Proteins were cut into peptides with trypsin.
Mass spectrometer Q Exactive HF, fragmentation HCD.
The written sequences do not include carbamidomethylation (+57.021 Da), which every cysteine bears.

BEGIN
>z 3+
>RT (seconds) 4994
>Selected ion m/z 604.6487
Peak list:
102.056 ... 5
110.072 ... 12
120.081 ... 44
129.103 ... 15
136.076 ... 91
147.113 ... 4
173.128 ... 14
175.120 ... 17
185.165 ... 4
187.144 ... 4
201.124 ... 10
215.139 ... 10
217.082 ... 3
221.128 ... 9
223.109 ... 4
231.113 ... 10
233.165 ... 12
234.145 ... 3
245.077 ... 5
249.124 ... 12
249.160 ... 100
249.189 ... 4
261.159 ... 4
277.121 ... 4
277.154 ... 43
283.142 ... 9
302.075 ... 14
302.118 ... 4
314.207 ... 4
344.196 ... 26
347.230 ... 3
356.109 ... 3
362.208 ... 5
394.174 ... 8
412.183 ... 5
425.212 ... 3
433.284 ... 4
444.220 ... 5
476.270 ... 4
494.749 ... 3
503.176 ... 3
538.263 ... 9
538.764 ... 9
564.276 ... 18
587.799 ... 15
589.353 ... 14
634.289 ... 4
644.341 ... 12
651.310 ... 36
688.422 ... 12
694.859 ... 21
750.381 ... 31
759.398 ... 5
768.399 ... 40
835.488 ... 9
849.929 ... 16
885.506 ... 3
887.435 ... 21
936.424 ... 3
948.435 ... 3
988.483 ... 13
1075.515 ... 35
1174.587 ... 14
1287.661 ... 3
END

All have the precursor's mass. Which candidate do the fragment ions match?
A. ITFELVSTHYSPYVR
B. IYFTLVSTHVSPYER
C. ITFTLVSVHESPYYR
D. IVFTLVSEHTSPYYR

Option B: IYFTLVSTHVSPYER.

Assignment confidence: almost certain, 99%
Interpreted peaks:
* 249.16 = a2
* 136.08 = imm Y
* 120.08 = imm F
* 277.15 = b2
* 768.40 = y13++
* 651.31 = y5
* 1075.52 = y9
* 750.38 = y6
* 344.20 = internal-FTL-H2O
* 887.44 = y7
* 694.86 = y12++
* 564.28 = y4
* 175.12 = y1
* 849.93 = y14++
* 587.80 = y10++
* 1174.59 = y10
* 988.48 = y8
* 644.34 = y11++
* 110.07 = imm H
* 249.12 = internal-FT
* 231.11 = internal-FT-H2O
* 215.14 = internal-TL
* 538.76 = y9++ 13C
* 221.13 = internal-FT-CO
* 538.26 = y9++
* 362.21 = internal-FTL
* 444.22 = y7++
* 759.40 = y13-H2O++
* 102.06 = imm E
* 634.29 = y5-NH3
* 314.21 = internal-TLV
* 187.14 = internal-TL-CO
* 1287.66 = y11
* 425.21 = internal-VSTH
* 494.75 = y8++
Probably co-isolated: EDEFVLELSK, 2+, precursor 604.81. Ions: y1 147.11, y2 234.15, b2 245.08, y3 347.23, y4 476.27, y5 589.35, y6 688.42, y7 835.49